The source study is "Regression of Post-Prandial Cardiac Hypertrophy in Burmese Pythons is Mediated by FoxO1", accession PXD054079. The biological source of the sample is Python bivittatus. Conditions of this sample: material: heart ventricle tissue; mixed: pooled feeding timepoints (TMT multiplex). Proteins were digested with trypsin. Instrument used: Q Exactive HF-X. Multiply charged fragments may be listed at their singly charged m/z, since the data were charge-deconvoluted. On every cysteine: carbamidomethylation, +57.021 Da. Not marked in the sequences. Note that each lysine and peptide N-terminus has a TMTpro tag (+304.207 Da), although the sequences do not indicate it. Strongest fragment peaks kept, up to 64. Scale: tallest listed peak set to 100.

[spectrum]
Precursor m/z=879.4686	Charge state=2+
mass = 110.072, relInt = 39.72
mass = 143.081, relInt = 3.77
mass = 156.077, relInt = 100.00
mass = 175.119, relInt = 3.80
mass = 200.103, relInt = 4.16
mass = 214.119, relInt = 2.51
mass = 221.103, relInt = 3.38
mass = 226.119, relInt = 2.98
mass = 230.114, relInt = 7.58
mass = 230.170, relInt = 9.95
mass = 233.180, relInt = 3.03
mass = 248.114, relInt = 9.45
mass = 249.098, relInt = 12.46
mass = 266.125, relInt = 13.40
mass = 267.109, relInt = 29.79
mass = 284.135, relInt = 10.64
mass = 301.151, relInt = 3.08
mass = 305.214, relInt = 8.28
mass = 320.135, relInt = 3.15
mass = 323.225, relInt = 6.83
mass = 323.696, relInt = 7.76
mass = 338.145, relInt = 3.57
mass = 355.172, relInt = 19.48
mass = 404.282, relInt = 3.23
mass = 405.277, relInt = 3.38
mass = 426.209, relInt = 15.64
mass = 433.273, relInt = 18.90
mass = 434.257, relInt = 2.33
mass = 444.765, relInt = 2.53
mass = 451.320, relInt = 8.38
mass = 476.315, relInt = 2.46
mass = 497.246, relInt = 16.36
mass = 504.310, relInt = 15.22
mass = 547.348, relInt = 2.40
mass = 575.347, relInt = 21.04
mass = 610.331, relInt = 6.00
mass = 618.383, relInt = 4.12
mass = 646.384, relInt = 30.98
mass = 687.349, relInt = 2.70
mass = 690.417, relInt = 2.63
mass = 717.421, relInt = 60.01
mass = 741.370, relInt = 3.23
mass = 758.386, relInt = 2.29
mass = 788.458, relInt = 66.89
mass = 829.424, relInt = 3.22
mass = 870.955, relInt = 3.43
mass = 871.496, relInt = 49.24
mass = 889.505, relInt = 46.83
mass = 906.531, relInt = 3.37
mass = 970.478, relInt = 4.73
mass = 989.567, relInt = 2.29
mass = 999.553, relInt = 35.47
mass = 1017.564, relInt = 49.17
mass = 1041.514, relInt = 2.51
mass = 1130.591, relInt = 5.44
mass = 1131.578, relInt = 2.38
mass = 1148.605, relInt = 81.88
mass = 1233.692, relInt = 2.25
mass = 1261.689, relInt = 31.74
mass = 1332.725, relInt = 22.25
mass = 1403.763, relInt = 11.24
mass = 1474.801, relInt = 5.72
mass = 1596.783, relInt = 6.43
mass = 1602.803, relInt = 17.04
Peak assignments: {"y1+": 156.077, "y2+": 284.135, "y3+": 355.172, "y4+": 426.209, "y5+": 497.246, "y6+": 610.331, "y7+": 741.370, "y9+": 970.478, "y10+": 1041.514, "b1+": 433.273, "b2+": 504.310, "b3+": 575.347, "b4+": 646.384, "b5+": 717.421, "b6+": 788.458, "b7+": 889.505, "b8+": 1017.564, "b9+": 1148.605, "b10+": 1261.689, "b11+": 1332.725, "b12+": 1403.763, "b13+": 1474.801, "y2-H2O+": 266.125, "y2-NH3+": 267.109, "y3-NH3+": 338.145, "b7-H2O+": 871.496, "b8-H2O+": 999.553, "b9-H2O+": 1130.591, "b9-NH3+": 1131.578, "a1+": 405.277, "a2+": 476.315, "a3+": 547.348, "a8+": 989.567, "a10+": 1233.692, "prec-NH3++": 870.955, "internal AA": 143.081, "internal AQ": 200.103, "internal AAA": 214.119, "internal TQ": 230.114, "internal ATQ": 301.151, "imm(H)": 110.072, "cleaved tag": 305.214}
Sequences that fit:
* QAAAAATQMIAAAQH, firm
Theoretical neutral mass: 1756.9215 Da
Intensity explained: 88%
Bond coverage: 14 of 14
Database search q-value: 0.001
Protein's organism: Python bivittatus
Neutral mass: 1756.923 Da